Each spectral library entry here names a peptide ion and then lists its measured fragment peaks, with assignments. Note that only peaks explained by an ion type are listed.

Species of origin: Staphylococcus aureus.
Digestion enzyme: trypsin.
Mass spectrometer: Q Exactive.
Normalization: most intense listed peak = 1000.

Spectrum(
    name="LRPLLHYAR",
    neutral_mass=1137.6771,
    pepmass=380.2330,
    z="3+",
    mz_array=np.array([136.075, 158.092, 175.119, 183.149, 211.144, 229.129, 246.155, 253.165, 270.192, 273.134, 301.129, 330.185, 339.249, 392.192, 409.219, 452.334, 463.303, 480.328, 504.789, 529.249, 546.277, 565.417, 576.387, 593.411, 659.361, 702.476, 730.469, 869.498]),
    intensity_array=np.array([33, 11, 130, 44, 38, 19, 112, 144, 104, 49, 45, 21, 20, 54, 965, 231, 34, 527, 56, 41, 1000, 624, 23, 882, 129, 172, 125, 67]),
    ann=["imm. Y", "y1-NH3", "y1", "int. PL-CO", "int. PL", "y2-NH3", "y2", "b2-NH3", "b2", "int. HY-CO", "int. HY", "y5++", "a3", "y3-NH3", "y3", "a4", "b4-NH3", "b4", "y8-NH3++", "y4-NH3", "y4", "a5", "b5-NH3", "b5", "y5", "a6", "b6", "y7"]
)
Posterior probability: 0.99

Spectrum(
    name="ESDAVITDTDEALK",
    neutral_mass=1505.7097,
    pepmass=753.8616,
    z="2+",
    mz_array=np.array([185.164, 187.071, 199.071, 213.160, 217.081, 260.196, 274.103, 286.139, 314.098, 316.114, 331.233, 332.108, 373.172, 375.152, 385.135, 403.146, 460.276, 474.220, 484.202, 502.214, 615.297, 676.348, 791.378, 874.414, 892.424, 987.494, 1005.509, 1104.574, 1175.610, 1290.640]),
    intensity_array=np.array([23, 24, 36, 20, 32, 37, 58, 33, 192, 19, 51, 120, 56, 33, 266, 203, 77, 86, 135, 146, 27, 77, 165, 46, 693, 64, 1000, 238, 57, 46]),
    ann=["int. VI-CO", "int. DA", "b2-H2O", "int. VI", "b2", "y2", "int. SDA", "int. DAV", "b3-H2O", "int. DEA", "y3", "b3", "int. SDAV", "a4", "b4-H2O", "b4", "y4", "a5", "b5-H2O", "b5", "b6", "y6", "y7", "y8-H2O", "y8", "y9-H2O", "y9", "y10", "y11", "y12"]
)
Posterior probability: 0.99

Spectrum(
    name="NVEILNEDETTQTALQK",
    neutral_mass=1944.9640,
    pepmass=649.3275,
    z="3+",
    mz_array=np.array([129.102, 130.086, 147.112, 186.123, 197.092, 214.118, 228.134, 242.150, 244.092, 257.160, 275.171, 331.159, 343.160, 357.176, 388.255, 414.235, 456.244, 459.292, 472.203, 560.339, 569.328, 670.387, 671.370, 683.370, 688.396, 771.433, 789.444, 795.392, 872.480, 890.492, 1019.535, 1116.553, 1134.567, 1263.602, 1377.655]),
    intensity_array=np.array([105, 75, 169, 1000, 69, 679, 218, 106, 158, 150, 289, 57, 828, 85, 270, 67, 390, 387, 139, 579, 159, 123, 301, 62, 438, 79, 703, 64, 72, 508, 188, 108, 178, 123, 123]),
    ann=["y1-H2O", "y1-NH3", "y1", "a2", "b2-NH3", "b2", "int. LN", "int. LQ", "int. NE", "y2-H2O", "y2", "int. TTQ", "b3", "int. LNE", "y3", "int. QTAL", "b4", "y4", "int. LNED", "y5", "b5", "y6-H2O", "y6-NH3", "b6", "y6", "y7-H2O", "y7", "b7-NH3", "y8-H2O", "y8", "y9", "y10-H2O", "y10", "y11", "y12"]
)
Posterior probability: 0.99

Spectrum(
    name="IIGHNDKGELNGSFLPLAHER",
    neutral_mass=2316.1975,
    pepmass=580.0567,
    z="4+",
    mz_array=np.array([120.081, 175.119, 183.149, 195.087, 199.180, 211.144, 227.175, 304.161, 418.242, 421.255, 441.220, 495.231, 512.257, 535.297, 539.286, 625.340, 705.367, 722.393, 835.478, 964.482, 982.549, 1077.571, 1317.656, 1335.667, 1454.741, 1464.720, 1482.731, 1577.805, 1595.811]),
    intensity_array=np.array([118, 57, 60, 34, 146, 31, 31, 26, 22, 19, 113, 17, 314, 21, 24, 144, 38, 1000, 57, 41, 35, 18, 59, 50, 38, 56, 67, 20, 18]),
    ann=["imm. F", "y1", "int. LP-CO", "int. GH", "a2", "int. LP", "b2", "y2", "y7++", "b4", "y3", "y4-NH3", "y4", "b5", "b10++", "y5", "y6-NH3", "y6", "y7", "b9", "y8", "b10", "b13-H2O", "b13", "a14", "b14-H2O", "b14", "b15-H2O", "b15"]
)
Posterior probability: 0.99